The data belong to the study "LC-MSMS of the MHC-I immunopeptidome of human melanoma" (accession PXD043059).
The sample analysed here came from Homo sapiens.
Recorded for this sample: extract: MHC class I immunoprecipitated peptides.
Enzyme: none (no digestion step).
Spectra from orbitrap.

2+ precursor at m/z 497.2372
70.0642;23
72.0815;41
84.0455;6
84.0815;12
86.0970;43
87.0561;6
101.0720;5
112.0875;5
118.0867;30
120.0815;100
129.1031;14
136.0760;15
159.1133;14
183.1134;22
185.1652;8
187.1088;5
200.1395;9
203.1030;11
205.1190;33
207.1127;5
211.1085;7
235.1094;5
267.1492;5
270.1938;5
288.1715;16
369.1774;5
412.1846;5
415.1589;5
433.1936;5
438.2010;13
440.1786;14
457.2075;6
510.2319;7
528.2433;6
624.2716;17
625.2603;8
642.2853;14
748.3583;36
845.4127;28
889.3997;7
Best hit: QVDGGANFSV
Match confidence: 0.99
Mods: none; Chemical formula: C42H64N12O16; Monoisotopic mass: 992.4563 Da; Intensity explained: 52%; Cleavages seen: 5 of 9; From protein: Oxygen-dependent coproporphyrinogen-III oxidase, mitochondrial (CPOX, P36551); Protein positions: 169-178; Species: Homo sapiens; Order not fixed by the main ion series: Q1-G5
Ions assigned: 72.0815 imm(V), 84.0455 imm(Q-NH3), 87.0561 imm(N), 101.0720 a1, 118.0867 y1, 120.0815 imm(F), 187.1088 y2-H2O, 200.1395 a2, 205.1190 y2, 207.1127 internal FS-CO, 211.1085 b2-NH3, 235.1094 internal FS, 440.1786 b5-NH3, 457.2075 b5, 510.2319 b6-H2O, 528.2433 b6, 624.2716 b7-H2O, 625.2603 b7-NH3, 642.2853 b7